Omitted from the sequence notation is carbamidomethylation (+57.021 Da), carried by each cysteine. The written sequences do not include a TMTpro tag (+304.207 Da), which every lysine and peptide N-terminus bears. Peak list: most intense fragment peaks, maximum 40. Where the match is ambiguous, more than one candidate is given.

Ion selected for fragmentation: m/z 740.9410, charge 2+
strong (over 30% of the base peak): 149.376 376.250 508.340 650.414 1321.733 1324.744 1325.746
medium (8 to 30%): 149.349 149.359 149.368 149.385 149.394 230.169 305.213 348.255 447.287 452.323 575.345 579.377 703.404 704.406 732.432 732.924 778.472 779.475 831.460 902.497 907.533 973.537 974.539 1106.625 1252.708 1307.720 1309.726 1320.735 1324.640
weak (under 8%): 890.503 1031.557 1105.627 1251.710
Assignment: AAQQQAAGK [near certain]
Modified residues: only the fixed ones
Formula: C51[13C]14H111N15[15N]4O19
Intensity explained: 34%
Bond coverage: 7 of 8
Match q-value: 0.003
Species: Homo sapiens
Neutral mass: 1479.867 Da
Peptide ends: one end was not made by the enzyme
Peak annotations: 508.340 y2+, 579.377 y3+, 650.414 y4+, 778.472 y5+, 1105.627 y8+, 376.250 b1+, 447.287 b2+, 575.345 b3+, 703.404 b4+, 831.460 b5+, 902.497 b6+, 973.537 b7+, 348.255 a1+, 305.213 tag ion

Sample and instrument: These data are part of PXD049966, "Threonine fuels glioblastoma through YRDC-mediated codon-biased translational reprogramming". The sample is from Homo sapiens. The study asks how threonine and the tRNA t6A-modifying enzyme YRDC support elevated translation in glioblastoma stem cells. Proteomes of patient-derived glioblastoma stem cells grown in control or threonine-altered medium were compared using multiplexed TMTpro labelling. Recorded for this sample: strain: GSC456; material: glioblastoma stem cells; health: glioblastoma; fraction: 04. Enzymatic digestion was performed using trypsin. The fragmentation method was HCD, and the measurements were made on Orbitrap Fusion Lumos.